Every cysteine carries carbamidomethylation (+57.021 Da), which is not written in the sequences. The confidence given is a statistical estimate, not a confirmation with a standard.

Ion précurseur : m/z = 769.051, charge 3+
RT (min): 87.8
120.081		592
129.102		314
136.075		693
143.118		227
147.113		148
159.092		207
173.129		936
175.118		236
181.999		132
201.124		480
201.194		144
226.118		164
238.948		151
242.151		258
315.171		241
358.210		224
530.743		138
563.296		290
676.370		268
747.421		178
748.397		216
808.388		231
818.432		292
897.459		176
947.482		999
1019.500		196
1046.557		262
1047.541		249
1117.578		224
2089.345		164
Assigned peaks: y1 147.113, y5 563.296, y6 676.370, y7 747.421, y8 818.432, y9 947.482, y10 1046.557, y11 1117.578, b2 201.124, b3 315.171, y1-H2O 129.102, b8-H2O 808.388, a2 173.129, int(AVA) 242.151, Imm-Y 136.075
Candidate: SINPDEAVAYGAAVQ(deam)AAILMGDK (90%)
Modifications: deamidation on Q15
Elemental formula: C100H161N25O35S
Calculated monoisotopic mass: 2304.1308 Da
Intensity explained: 64%
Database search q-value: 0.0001
Measured neutral mass: 2304.131 Da
Order not shown by the fragments: S1-I2, P4-A12, L19-D22

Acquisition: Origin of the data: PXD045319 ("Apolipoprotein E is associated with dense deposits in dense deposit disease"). The sample analysed here came from Homo sapiens. Sample details: material: laser-microdissected glomeruli (FFPE kidney biopsy). The protease used was trypsin.